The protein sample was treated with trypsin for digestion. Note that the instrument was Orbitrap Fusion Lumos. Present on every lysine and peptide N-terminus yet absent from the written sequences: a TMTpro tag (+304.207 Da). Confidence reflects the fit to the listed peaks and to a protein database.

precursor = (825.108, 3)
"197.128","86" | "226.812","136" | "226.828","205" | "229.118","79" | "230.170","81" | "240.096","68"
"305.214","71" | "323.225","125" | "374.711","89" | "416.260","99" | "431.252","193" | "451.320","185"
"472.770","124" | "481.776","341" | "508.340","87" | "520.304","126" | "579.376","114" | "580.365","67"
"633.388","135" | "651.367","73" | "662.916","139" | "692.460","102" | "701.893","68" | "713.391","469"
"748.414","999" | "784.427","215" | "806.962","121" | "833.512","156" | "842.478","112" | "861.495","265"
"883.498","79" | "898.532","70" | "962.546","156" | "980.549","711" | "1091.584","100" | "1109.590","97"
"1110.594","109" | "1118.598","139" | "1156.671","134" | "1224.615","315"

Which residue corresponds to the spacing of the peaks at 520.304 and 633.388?
Observed 113.084, residue mass 113.084, matched to leucine or isoleucine (L/I).

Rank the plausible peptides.
GGTIDITSSIDEPVAPAEGIAR
How sure: confident, 99%

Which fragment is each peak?
197.13 [internal PV]; 229.12 [internal ID]; 305.21 [intact tag]; 416.26 [y4]; 481.78 [y10-H2O++]; 520.30 [b3]; 633.39 [b4]; 713.39 [y7]; 748.41 [b5]; 784.43 [y8]; 861.50 [b6]; 883.50 [y9]; 962.55 [b7]; 980.55 [y10]; 1091.58 [y11-H2O]; 1109.59 [y11]; 1110.59 [y11 M+1]; 1118.60 [b9-H2O]; 1224.62 [y12]

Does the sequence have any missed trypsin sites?
There are none.

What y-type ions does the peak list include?
y4, y7, y8, y9, y10, y11 and y12.

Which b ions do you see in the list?
b3, b4, b5, b6 and b7.

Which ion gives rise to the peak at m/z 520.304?
m/z 520.304 is labelled b3, which refers to the first 3 residues (GGT), charge 1+.